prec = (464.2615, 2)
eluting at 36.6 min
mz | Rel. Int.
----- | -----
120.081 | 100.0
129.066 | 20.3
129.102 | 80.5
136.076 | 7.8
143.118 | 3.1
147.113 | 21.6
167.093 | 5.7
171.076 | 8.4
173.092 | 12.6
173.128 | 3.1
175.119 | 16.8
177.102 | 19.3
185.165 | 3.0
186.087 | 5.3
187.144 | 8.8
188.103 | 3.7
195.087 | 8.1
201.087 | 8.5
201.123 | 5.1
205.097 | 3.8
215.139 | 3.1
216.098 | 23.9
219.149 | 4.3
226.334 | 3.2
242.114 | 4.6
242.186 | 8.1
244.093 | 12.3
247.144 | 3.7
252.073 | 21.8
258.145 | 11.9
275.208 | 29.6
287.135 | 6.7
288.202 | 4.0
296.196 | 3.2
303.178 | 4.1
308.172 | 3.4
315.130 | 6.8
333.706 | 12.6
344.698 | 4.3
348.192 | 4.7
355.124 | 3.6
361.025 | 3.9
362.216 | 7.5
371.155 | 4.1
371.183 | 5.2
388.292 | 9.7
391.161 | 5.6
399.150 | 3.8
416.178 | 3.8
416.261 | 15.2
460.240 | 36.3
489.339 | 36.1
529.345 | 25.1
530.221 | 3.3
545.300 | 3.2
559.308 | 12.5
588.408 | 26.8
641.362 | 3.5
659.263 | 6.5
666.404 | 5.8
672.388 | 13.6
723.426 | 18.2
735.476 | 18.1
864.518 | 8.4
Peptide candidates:
1. GFGHLLQR, 99%
PTMs: none; Theoretical neutral mass: 926.5086 Da; Error: -0.2 ppm; Backbone bonds with an ion: 6 of 7; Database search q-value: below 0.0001
Peaks accounted for:
m/z 120.08: imm. F
m/z 529.35: y4
m/z 177.10: a2
m/z 723.43: y6
m/z 175.12: y1
m/z 416.26: y3
m/z 333.71: y5++
m/z 362.22: y6++
m/z 666.40: y5
m/z 303.18: y2
m/z 205.10: b2
m/z 308.17: internal-GHL
Probable co-eluting peptide: TNAENEFVTIKK, charge 3, m/z 465.25; its peaks: y1 147.11, b2 216.10, y2 275.21, b3 287.14, y3 388.29, b4 416.18, y4 489.34, b5 530.22, y5 588.41, b6 659.26, y6 735.48, y7 864.52

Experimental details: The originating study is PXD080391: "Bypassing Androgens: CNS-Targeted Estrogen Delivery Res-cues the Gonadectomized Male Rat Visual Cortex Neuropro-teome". Sample: Rattus norvegicus. Recorded for this sample: strain: Brown Norway; material: visual cortex. The protease used was trypsin. Acquisition was done on Orbitrap Exploris 480.